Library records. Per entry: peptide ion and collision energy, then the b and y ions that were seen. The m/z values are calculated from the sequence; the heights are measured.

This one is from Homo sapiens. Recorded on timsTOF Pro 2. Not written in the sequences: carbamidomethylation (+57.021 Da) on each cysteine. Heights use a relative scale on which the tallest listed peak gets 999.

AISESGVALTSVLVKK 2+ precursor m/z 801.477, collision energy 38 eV
m/z 958.630 ab 521 ann y9
m/z 887.592 ab 258 ann y8
m/z 774.508 ab 311 ann y7
m/z 644.325 ab 650 ann b7
m/z 488.235 ab 919 ann b5
m/z 487.360 ab 779 ann y4
m/z 275.208 ab 999 ann y2

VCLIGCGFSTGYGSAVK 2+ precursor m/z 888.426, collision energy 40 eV
m/z 1516.746 ab 119 ann y15
m/z 1459.634 ab 295 ann b14
m/z 1403.662 ab 204 ann y14
m/z 1315.581 ab 142 ann b12
m/z 1290.578 ab 312 ann y13
m/z 1233.557 ab 471 ann y12
m/z 1152.518 ab 397 ann b11
m/z 1073.526 ab 397 ann y11
m/z 1016.505 ab 340 ann y10
m/z 994.448 ab 420 ann b9
m/z 907.416 ab 471 ann b8
m/z 869.436 ab 375 ann y9
m/z 782.404 ab 460 ann y8
m/z 760.348 ab 51 ann b7
m/z 703.327 ab 534 ann b6
m/z 681.357 ab 488 ann y7
m/z 624.335 ab 312 ann y6
m/z 543.296 ab 301 ann b5
m/z 486.274 ab 607 ann b4
m/z 461.272 ab 613 ann y5
m/z 404.250 ab 403 ann y4
m/z 373.190 ab 999 ann b3
m/z 260.106 ab 743 ann b2

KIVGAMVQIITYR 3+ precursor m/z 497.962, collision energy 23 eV
m/z 940.565 ab 242 ann b9
m/z 892.525 ab 295 ann y7
m/z 827.481 ab 532 ann b8
m/z 793.457 ab 587 ann y6
m/z 699.422 ab 482 ann b7
m/z 665.398 ab 999 ann y5
m/z 600.354 ab 567 ann b6
m/z 552.314 ab 912 ann y4
m/z 470.786 ab 327 ann b9(2+)
m/z 469.313 ab 237 ann b5
m/z 439.230 ab 524 ann y3
m/z 414.244 ab 120 ann b8(2+)
m/z 397.232 ab 347 ann y6(2+)
m/z 338.182 ab 802 ann y2

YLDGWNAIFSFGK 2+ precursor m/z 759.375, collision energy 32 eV
m/z 1241.595 ab 557 ann y11
m/z 1126.568 ab 442 ann y10
m/z 933.446 ab 657 ann b8
m/z 883.467 ab 724 ann y8
m/z 820.362 ab 577 ann b7
m/z 769.424 ab 999 ann y7
m/z 749.325 ab 992 ann b6
m/z 698.387 ab 724 ann y6
m/z 635.282 ab 537 ann b5
m/z 585.303 ab 992 ann y5
m/z 438.235 ab 932 ann y4
m/z 392.182 ab 302 ann b3
m/z 277.155 ab 174 ann b2

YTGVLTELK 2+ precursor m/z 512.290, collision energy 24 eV
m/z 877.467 ab 311 ann b8
m/z 860.509 ab 421 ann y8
m/z 759.461 ab 999 ann y7
m/z 702.440 ab 450 ann y6
m/z 603.371 ab 400 ann y5
m/z 490.287 ab 590 ann y4
m/z 421.208 ab 273 ann b4
m/z 322.140 ab 368 ann b3

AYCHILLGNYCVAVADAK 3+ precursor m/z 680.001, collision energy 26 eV
m/z 1365.608 ab 504 ann b11
m/z 1205.577 ab 557 ann b10
m/z 1167.546 ab 566 ann y11
m/z 1042.514 ab 395 ann b9
m/z 996.482 ab 395 ann y9
m/z 928.471 ab 599 ann b8
m/z 871.449 ab 371 ann b7
m/z 833.419 ab 452 ann y8
m/z 817.895 ab 590 ann b14(2+)
m/z 768.360 ab 733 ann b13(2+)
m/z 758.365 ab 395 ann b6
m/z 732.842 ab 43 ann b12(2+)
m/z 697.361 ab 547 ann y13(2+)
m/z 683.308 ab 671 ann b11(2+)
m/z 673.388 ab 576 ann y7
m/z 645.281 ab 533 ann b5
m/z 640.819 ab 837 ann y12(2+)
m/z 603.292 ab 999 ann b10(2+)
m/z 584.277 ab 661 ann y11(2+)
m/z 574.320 ab 975 ann y6
m/z 555.766 ab 552 ann y10(2+)
m/z 532.197 ab 438 ann b4
m/z 503.282 ab 452 ann y5
m/z 498.745 ab 766 ann y9(2+)
m/z 436.228 ab 661 ann b7(2+)
m/z 417.213 ab 871 ann y8(2+)
m/z 404.214 ab 576 ann y4
m/z 337.198 ab 409 ann y7(2+)
m/z 218.150 ab 628 ann y2

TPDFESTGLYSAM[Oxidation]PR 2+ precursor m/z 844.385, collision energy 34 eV
m/z 1416.599 ab 47 ann b13
m/z 1227.567 ab 47 ann y11
m/z 1198.526 ab 555 ann b11
m/z 1111.494 ab 784 ann b10
m/z 1098.525 ab 675 ann y10
m/z 1011.493 ab 549 ann y9
m/z 948.431 ab 617 ann b9
m/z 910.445 ab 445 ann y8
m/z 853.424 ab 439 ann y7
m/z 835.347 ab 497 ann b8
m/z 778.325 ab 795 ann b7
m/z 740.340 ab 596 ann y6
m/z 677.278 ab 345 ann b6
m/z 590.246 ab 586 ann b5
m/z 577.276 ab 528 ann y5
m/z 490.244 ab 235 ann y4
m/z 461.203 ab 999 ann b4
m/z 419.207 ab 575 ann y3

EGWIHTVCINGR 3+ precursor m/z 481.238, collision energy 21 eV
m/z 956.473 ab 155 ann y8
m/z 718.366 ab 595 ann y6
m/z 656.833 ab 735 ann y11(2+)
m/z 628.322 ab 906 ann y10(2+)
m/z 619.298 ab 658 ann y5
m/z 535.282 ab 839 ann y9(2+)
m/z 478.740 ab 999 ann y8(2+)
m/z 459.267 ab 549 ann y4
m/z 412.208 ab 704 ann b7(2+)
m/z 346.183 ab 673 ann y3
m/z 310.153 ab 626 ann y5(2+)

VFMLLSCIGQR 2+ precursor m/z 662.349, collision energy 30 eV
m/z 1077.554 ab 92 ann y9
m/z 1021.521 ab 255 ann b9
m/z 946.514 ab 511 ann y8
m/z 851.415 ab 207 ann b7
m/z 833.430 ab 819 ann y7
m/z 720.346 ab 528 ann y6
m/z 691.385 ab 660 ann b6
m/z 633.314 ab 370 ann y5
m/z 604.353 ab 999 ann b5
m/z 491.269 ab 440 ann b4
m/z 473.283 ab 607 ann y4
m/z 378.185 ab 286 ann b3
m/z 360.199 ab 440 ann y3
m/z 247.144 ab 761 ann b2

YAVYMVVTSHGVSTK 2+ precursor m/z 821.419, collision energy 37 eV
m/z 1308.662 ab 343 ann y12
m/z 1307.645 ab 285 ann b12
m/z 1145.598 ab 83 ann y11
m/z 1014.558 ab 305 ann y10
m/z 1014.496 ab 149 ann b9
m/z 927.464 ab 157 ann b8
m/z 915.489 ab 380 ann y9
m/z 826.417 ab 388 ann b7
m/z 816.421 ab 999 ann y8
m/z 727.348 ab 293 ann b6
m/z 628.341 ab 384 ann y6
m/z 628.280 ab 722 ann b5
m/z 497.239 ab 330 ann b4
m/z 491.282 ab 574 ann y5
m/z 434.261 ab 524 ann y4
m/z 335.193 ab 475 ann y3
m/z 334.176 ab 549 ann b3

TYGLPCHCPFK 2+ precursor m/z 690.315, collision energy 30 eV
m/z 1115.512 ab 948 ann y9
m/z 1086.450 ab 680 ann b9
m/z 989.397 ab 876 ann b8
m/z 945.407 ab 854 ann y7
m/z 829.366 ab 586 ann b7
m/z 692.307 ab 717 ann b6
m/z 688.324 ab 977 ann y5
m/z 551.265 ab 630 ann y4
m/z 435.224 ab 999 ann b4
m/z 322.140 ab 912 ann b3

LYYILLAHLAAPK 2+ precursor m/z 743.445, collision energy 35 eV
m/z 1242.724 ab 228 ann b11
m/z 1209.735 ab 554 ann y11
m/z 1171.687 ab 331 ann b10
m/z 1100.650 ab 480 ann b9
m/z 1046.672 ab 114 ann y10
m/z 987.566 ab 377 ann b8
m/z 933.588 ab 885 ann y9
m/z 850.507 ab 400 ann b7
m/z 820.504 ab 999 ann y8
m/z 779.470 ab 976 ann b6
m/z 707.420 ab 731 ann y7
m/z 636.383 ab 634 ann y6
m/z 553.302 ab 462 ann b4
m/z 499.324 ab 525 ann y5
m/z 440.218 ab 828 ann b3
m/z 315.203 ab 982 ann y3
m/z 244.166 ab 805 ann y2

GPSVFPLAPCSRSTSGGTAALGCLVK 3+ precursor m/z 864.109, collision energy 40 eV
m/z 1457.721 ab 128 ann b14
m/z 1356.673 ab 461 ann b13
m/z 1321.678 ab 346 ann y14
m/z 1234.646 ab 384 ann y13
m/z 1133.598 ab 230 ann y12
m/z 1125.572 ab 314 ann y22(2+)
m/z 1113.540 ab 493 ann b11
m/z 1052.038 ab 596 ann y21(2+)
m/z 1046.566 ab 211 ann y11
m/z 989.545 ab 224 ann y10
m/z 946.969 ab 410 ann y19(2+)
m/z 932.523 ab 878 ann y9
m/z 911.451 ab 864 ann y18(2+)
m/z 880.425 ab 602 ann b18(2+)
m/z 831.476 ab 679 ann y8
m/z 829.901 ab 551 ann b17(2+)
m/z 769.424 ab 711 ann b8
m/z 760.439 ab 500 ann y7
m/z 698.387 ab 512 ann b7
m/z 689.401 ab 634 ann y6
m/z 585.303 ab 551 ann b6
m/z 576.317 ab 577 ann y5
m/z 567.303 ab 871 ann y12(2+)
m/z 519.296 ab 577 ann y4
m/z 488.250 ab 845 ann b5
m/z 341.182 ab 487 ann b4
m/z 242.114 ab 999 ann b3